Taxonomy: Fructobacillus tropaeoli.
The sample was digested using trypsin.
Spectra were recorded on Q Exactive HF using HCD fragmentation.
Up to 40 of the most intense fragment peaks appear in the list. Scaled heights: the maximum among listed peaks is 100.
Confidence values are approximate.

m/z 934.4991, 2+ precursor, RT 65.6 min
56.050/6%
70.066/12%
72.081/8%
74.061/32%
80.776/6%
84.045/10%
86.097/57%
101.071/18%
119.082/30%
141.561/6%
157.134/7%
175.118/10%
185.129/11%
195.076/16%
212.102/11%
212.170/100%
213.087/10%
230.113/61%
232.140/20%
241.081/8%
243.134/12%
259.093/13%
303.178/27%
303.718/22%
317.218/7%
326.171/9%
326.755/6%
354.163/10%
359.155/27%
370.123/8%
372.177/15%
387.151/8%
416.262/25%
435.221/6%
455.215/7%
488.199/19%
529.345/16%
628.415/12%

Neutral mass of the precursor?
Neutral mass: 1866.984 Da; formula: (m/z − 1.00728) × 2.

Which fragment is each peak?
230.113 b2; 86.097 imm. L/I; 74.061 a1; 359.155 b3; 303.178 y3; 416.262 y4; 232.140 y2; 488.199 b4; 101.071 imm. Q; 529.345 y5; 372.177 EEL internal; 259.093 EE internal; 243.134 EL internal; 70.066 imm. P; 628.415 y6; 212.102 b2-H2O; 185.129 IA internal; 84.045 imm. E-H2O; 213.087 b2-NH3; 175.118 y1; 354.163 EEL-H2O internal; 326.171 PVE internal; 241.081 EE-H2O internal; 387.151 QEE internal; 72.081 imm. V; 157.134 IA-CO internal

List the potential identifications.
TQEELEANPVEVIIAGR
Confidence: 90%